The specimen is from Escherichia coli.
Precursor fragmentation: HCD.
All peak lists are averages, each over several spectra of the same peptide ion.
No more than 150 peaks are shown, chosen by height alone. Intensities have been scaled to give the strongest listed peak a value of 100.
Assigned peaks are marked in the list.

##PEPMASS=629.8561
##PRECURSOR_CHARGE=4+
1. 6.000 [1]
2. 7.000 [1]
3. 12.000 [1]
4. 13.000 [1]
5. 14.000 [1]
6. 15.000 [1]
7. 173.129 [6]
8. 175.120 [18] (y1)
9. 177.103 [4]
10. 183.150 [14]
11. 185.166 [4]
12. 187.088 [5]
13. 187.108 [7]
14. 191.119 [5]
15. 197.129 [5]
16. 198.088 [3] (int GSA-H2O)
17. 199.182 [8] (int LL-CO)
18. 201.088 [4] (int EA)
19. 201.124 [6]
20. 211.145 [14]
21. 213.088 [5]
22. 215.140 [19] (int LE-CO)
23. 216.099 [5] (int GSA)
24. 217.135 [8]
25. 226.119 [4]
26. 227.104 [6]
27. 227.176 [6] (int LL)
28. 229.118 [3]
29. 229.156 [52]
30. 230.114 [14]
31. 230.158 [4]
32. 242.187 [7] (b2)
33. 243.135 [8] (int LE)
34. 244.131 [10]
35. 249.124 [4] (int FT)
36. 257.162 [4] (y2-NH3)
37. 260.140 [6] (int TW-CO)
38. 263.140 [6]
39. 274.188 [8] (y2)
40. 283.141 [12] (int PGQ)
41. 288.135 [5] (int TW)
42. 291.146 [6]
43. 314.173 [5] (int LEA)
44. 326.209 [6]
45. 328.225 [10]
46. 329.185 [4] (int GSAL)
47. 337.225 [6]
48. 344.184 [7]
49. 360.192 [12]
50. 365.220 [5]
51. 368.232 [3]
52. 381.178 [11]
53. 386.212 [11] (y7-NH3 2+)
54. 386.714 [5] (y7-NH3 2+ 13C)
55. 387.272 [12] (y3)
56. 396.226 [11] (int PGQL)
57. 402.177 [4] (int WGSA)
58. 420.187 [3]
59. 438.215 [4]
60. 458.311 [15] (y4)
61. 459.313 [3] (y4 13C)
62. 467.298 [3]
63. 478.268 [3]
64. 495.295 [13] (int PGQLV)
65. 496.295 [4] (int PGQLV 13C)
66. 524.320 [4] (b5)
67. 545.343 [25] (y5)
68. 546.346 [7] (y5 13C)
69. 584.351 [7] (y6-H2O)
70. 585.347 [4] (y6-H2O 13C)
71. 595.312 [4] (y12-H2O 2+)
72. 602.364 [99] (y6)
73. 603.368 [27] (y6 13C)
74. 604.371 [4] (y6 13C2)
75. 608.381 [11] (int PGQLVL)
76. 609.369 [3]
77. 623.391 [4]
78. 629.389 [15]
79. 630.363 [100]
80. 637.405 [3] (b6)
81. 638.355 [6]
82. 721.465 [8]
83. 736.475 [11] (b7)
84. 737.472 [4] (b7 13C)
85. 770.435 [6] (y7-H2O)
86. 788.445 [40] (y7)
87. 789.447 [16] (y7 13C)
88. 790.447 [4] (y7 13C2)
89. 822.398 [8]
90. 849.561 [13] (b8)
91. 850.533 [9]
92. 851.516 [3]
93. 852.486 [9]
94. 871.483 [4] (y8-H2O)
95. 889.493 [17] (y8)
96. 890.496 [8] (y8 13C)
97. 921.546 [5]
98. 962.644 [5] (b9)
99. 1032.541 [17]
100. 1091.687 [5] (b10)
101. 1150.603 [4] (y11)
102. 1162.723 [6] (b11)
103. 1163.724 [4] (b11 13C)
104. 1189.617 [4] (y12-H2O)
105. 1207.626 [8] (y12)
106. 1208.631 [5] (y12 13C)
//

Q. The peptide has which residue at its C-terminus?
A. The residue is arginine (R).

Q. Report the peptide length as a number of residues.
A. The peptide is 24 residues long.

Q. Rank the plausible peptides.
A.
- IKPGQLVLLEAFGGGFTWGSALVR 99%